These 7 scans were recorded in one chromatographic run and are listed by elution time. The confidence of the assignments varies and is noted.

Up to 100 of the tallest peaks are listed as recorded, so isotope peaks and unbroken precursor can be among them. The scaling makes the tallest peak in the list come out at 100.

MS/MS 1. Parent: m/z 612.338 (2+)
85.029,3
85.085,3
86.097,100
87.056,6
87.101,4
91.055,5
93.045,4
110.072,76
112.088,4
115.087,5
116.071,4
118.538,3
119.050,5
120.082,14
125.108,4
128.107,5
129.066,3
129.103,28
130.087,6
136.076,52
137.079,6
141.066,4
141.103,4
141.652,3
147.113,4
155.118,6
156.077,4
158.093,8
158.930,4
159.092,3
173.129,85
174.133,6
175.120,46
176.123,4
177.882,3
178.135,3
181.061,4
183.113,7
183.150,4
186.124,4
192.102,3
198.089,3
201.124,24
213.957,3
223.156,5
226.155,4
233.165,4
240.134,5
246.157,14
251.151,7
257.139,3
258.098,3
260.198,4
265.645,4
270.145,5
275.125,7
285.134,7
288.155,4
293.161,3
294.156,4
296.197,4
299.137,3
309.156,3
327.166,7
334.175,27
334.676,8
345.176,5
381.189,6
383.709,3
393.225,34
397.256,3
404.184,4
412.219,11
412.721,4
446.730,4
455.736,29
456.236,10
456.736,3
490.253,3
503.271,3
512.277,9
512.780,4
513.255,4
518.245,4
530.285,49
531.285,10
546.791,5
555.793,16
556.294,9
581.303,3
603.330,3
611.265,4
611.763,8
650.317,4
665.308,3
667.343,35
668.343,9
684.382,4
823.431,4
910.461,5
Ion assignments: 175.12 y1 +R | 246.16 y2 +A | 393.23 y3 +F | 530.29 y4 +H | 667.34 y5 +H | 334.18 y5++ | 383.71 y6++ +V | 823.43 y7 +G | 412.22 y7++ | 910.46 y8 +S | 455.74 y8++ | 512.28 y9++ +L | 555.79 y10++ +S | 201.12 b2 +IS | 158.09 y1-NH3 | 513.26 y4-NH3 | 650.32 y5-NH3 | 446.73 y8-H2O++ | 503.27 y9-H2O++ | 546.79 y10-H2O++ | 183.11 b2-H2O | 296.20 b3-H2O | 173.13 a2 | 603.33 parent-H2O++ | 257.14 int(HF-CO) | 270.15 int(SLS-H2O) | 275.13 int(HH) | 285.13 int(HF) | 288.16 int(SLS) | 294.16 int(GVH) | 345.18 int(SLSG) | 381.19 int(SGVH) | 86.10 L/I immonium | 110.07 H immonium | 112.09 R-NH3 immonium | 120.08 F immonium | 87.10 L/I immonium isotope | 174.13 a2 isotope | 176.12 y1 isotope | 334.68 y5++ isotope | 412.72 y7++ isotope | 456.24 y8++ isotope | 456.74 y8++ 2nd isotope | 512.78 y9++ isotope | 531.29 y4 isotope | 556.29 y10++ isotope | 668.34 y5 isotope
Match: ISLSGVHHFAR [near certain, 99%]
Mods: none | Explained intensity: 72% | Bonds covered: 10 of 10 | Protein match: Calsyntenin-1 (CLSTN1, O94985) | Location: 655-665

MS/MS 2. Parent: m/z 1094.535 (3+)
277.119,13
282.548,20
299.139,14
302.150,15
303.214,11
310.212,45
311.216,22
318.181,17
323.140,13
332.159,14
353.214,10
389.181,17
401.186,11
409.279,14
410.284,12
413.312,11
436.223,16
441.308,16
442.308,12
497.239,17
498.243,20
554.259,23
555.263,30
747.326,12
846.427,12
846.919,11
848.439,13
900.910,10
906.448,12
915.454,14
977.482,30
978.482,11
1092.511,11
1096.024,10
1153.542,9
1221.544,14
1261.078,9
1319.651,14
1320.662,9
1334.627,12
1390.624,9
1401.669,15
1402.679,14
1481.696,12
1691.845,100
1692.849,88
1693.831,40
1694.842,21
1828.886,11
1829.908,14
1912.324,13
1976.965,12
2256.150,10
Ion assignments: 303.21 y2 +KR | 848.44 y7 | 977.48 y8 +E | 1092.51 y9 +D | 1221.54 y10 +E | 1334.63 y11 +L | 1481.70 y12 +F | 1691.85 y14 +PL | 846.43 y14++ | 1828.89 y15 +H | 1319.65 y21++ | 318.18 b3 +FGL | 1261.08 b20++ | 906.45 y15-NH3++ | 497.24 int(GLYY) | 978.48 y8 isotope | 1692.85 y14 isotope
Match: FGLYYSLFEWFHPLFLEDESSSFHKR [very likely, 90%]
Mods: none | Explained intensity: 41% | Bonds covered: 12 of 25 | Protein match: Plasma alpha-L-fucosidase (FUCA2, Q9BTY2) | Location: 177-202

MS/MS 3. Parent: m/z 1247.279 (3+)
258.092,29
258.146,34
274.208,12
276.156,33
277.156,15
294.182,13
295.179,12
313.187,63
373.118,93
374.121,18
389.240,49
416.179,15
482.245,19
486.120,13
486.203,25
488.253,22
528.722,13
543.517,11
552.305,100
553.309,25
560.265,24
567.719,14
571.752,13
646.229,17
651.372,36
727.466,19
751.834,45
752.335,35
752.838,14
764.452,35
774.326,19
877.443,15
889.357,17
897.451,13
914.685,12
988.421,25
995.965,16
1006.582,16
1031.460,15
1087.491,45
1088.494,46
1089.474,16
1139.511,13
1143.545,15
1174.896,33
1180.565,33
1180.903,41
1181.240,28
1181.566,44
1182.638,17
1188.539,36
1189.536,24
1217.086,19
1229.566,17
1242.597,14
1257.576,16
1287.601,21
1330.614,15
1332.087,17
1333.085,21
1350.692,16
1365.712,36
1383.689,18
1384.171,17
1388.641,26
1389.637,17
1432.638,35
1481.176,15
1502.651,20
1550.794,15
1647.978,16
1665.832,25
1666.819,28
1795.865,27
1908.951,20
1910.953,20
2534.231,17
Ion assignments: 276.16 y2 +EK | 389.24 y3 +L | 552.31 y4 +Y | 651.37 y5 +V | 764.45 y6 +L | 1006.58 y8 +EI | 1365.71 y11 +TEE | 1550.79 y13 +NA | 1665.83 y14 +D | 897.45 y15++ +K | 1383.69 y25++ | 1180.57 y31+++ | 1089.47 b9 | 1188.54 b10 +V | 1287.60 b11 +V | 1388.64 b12 +T | 258.15 y2-H2O | 2534.23 y23-H2O | 1143.55 b21-H2O++ | 1229.57 b23-H2O++ | 373.12 int(PC[Carbamidomethyl]D) | 416.18 int(NATE) | 486.20 int(LPC[Carbamidomethyl]D) | 488.25 int(DMLK) | 646.23 int(PC[Carbamidomethyl]DIC[Carbamidomethyl]) | 774.33 int(PC[Carbamidomethyl]DIC[Carbamidomethyl]K) | 374.12 int(PC[Carbamidomethyl]D) isotope | 553.31 y4 isotope | 1180.90 y31+++ isotope | 1181.24 y31+++ 2nd isotope | 1181.57 y31+++ 3rd isotope | 1189.54 b10 isotope | 1389.64 b12 isotope
Match: SLPC[Carbamidomethyl]DIC[Carbamidomethyl]KDVVTAAGDMLKDNATEEEILVYLEK [very likely, 90%]
Mods: carbamidomethylation on C4 and carbamidomethylation on C7 | Explained intensity: 51% | Bonds covered: 16 of 32 | Protein match: Prosaposin (PSAP, P07602) | Location: 60-92

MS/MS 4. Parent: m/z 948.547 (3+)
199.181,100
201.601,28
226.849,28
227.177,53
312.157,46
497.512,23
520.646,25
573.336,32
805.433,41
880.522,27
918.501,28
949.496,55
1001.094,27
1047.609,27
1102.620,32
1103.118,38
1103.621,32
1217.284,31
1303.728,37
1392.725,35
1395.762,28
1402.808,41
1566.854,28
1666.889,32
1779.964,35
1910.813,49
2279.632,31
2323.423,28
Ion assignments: 805.43 y7 | 918.50 y8 +I | 1303.73 y11 +AWK | 1402.81 y12 +V | 1666.89 y14 +TY | 1779.96 y15 +L | 1102.62 y19++ | 227.18 b2 +LL | 1047.61 b10-NH3 | 199.18 a2 | 312.16 int(PVD) | 1103.12 y19++ isotope | 1103.62 y19++ 2nd isotope
Match: LLIVSNPVDILTYVAWKISGFPKNR [very likely, 90%]
Mods: none | Explained intensity: 53% | Bonds covered: 8 of 24 | Protein match: L-lactate dehydrogenase A chain (LDHA, P00338) | Location: 133-157

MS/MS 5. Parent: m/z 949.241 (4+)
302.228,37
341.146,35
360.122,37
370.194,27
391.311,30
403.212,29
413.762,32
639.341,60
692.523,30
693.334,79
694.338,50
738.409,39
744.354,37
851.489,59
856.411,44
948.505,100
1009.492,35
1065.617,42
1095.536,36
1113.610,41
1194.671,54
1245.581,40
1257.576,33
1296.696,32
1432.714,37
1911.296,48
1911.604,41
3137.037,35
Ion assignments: 403.21 y3 +MPR | 639.34 y5 +VH | 738.41 y6 +V | 851.49 y7 +L | 1065.62 y9 +TL | 1194.67 y10 +E | 1113.61 b10 | 360.12 int(PDM[Oxidation])
Match: TLAKVEQELTPDM[Oxidation]LQEWLDELTETLLVVHMPR [toss-up, 60%]; alternatively something else [toss-up, 40%]

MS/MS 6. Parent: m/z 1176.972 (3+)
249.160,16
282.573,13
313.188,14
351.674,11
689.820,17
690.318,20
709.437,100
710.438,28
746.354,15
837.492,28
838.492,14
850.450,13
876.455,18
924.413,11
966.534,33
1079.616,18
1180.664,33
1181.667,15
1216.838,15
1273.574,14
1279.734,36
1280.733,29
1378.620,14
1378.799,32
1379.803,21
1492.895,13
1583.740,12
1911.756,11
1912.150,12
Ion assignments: 709.44 y6 | 837.49 y7 +Q | 966.53 y8 +E | 1079.62 y9 +L | 1180.66 y10 +T | 1279.73 y11 +V | 1378.80 y12 +V | 1378.62 b11 | 689.82 b11++ | 746.35 b12++ +L | 249.16 a2 | 313.19 int(LQA) | 690.32 b11++ isotope | 710.44 y6 isotope | 838.49 y7 isotope | 1181.67 y10 isotope | 1280.73 y11 isotope | 1379.80 y12 isotope
Match: YLC[Carbamidomethyl]DEQKELQALYALQALVVTLEQPPNLLR [very likely, 90%]
Mods: carbamidomethylation on C3 | Explained intensity: 77% | Bonds covered: 9 of 29 | Protein match: Eukaryotic translation initiation factor 4 gamma 1 (EIF4G1, Q04637) | Location: 1514-1543

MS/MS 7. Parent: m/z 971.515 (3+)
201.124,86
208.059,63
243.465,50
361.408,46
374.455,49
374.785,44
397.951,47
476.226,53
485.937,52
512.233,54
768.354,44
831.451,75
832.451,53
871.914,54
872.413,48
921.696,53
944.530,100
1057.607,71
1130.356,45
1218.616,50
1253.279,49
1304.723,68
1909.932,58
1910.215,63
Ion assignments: 831.45 y7 | 944.53 y8 +L | 1057.61 y9 +L | 871.91 b16++ | 512.23 b5-H2O | 201.12 a2 | 832.45 y7 isotope | 872.41 b16++ isotope
Match: DIVDSIKGELSGHFEDLLLAIVNC[Carbamidomethyl]VR [toss-up, 60%]; alternatively something else [toss-up, 40%]

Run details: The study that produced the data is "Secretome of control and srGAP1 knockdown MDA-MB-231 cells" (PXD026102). The specimen is from Homo sapiens. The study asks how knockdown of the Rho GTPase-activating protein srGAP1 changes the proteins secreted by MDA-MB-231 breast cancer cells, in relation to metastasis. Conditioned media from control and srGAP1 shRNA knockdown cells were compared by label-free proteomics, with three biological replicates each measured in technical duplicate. Recorded for this sample: strain: MDA-MB-231; material: conditioned medium (secretome); health: breast cancer; time: 48 h conditioning. Enzyme used for proteolysis: trypsin. Measurements were performed with Q Exactive HF as the instrument.